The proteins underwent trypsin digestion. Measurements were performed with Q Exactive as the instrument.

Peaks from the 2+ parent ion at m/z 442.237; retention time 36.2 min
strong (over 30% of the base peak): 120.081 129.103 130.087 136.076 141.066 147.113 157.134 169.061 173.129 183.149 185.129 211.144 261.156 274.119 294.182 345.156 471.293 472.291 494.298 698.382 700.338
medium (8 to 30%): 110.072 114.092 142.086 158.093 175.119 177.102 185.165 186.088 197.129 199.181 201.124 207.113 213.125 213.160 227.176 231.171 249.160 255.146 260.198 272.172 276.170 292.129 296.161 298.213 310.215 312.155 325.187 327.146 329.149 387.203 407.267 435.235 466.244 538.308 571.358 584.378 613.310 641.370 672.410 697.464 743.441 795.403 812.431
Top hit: ANGFSIFK, 0.99
Modified residues: none | Share of listed intensity explained: 37% | Cleavages seen: 7 of 7 | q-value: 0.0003
Matched peaks: y(1) at 147.113 | y(2) at 294.182 | y(3) at 407.267 | y(4) at 494.298 | y(5) at 641.370 | y(6) at 698.382 | y(7) at 812.431 | b(2) at 186.088 | y(1)-H2O at 129.103 | y(1)-NH3 at 130.087 | y(2)-H2O at 276.170 | y(7)-NH3 at 795.403 | b(2)-NH3 at 169.061 | a(2) at 158.093 | internal-GFS-H2O at 274.119 | internal-GFS at 292.129 | F immonium at 120.081